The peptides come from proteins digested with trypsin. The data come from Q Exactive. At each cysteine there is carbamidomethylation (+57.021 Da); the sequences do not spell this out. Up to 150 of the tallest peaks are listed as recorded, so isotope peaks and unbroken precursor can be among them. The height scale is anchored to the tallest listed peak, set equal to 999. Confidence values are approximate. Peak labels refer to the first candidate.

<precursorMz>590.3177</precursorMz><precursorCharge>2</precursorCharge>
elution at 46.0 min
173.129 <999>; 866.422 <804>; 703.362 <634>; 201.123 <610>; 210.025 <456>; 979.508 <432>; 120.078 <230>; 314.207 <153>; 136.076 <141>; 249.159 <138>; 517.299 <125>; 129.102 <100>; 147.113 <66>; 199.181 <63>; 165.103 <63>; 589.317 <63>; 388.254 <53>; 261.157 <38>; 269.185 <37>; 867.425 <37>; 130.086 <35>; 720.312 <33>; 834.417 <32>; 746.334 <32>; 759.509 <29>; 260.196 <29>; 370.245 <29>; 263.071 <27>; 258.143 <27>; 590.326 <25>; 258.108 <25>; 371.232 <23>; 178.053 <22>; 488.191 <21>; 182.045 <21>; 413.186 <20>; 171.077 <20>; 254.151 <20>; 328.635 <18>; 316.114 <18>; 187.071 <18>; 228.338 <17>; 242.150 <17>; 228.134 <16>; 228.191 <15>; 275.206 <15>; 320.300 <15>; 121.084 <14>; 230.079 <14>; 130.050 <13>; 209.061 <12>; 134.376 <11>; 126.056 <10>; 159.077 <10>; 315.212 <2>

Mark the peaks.
y1-18	129.102
y1-17	130.086
imm Y	136.076
y1	147.113
int(GE-28)	159.077
a2	173.129
int(GE)	187.071
b2	201.123
int(QL)	242.150
int(EQ)	258.108
y2	260.196
b3	314.207
b3 iso1	315.212
int(GEE)	316.114
y3-18	370.245
y3-17	371.232
y3	388.254
y4	517.299
y6	703.362
y7	866.422
y7 iso1	867.425
y8	979.508

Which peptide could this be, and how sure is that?
SLLYGEEQLK 99%

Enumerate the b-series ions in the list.
b2 and b3.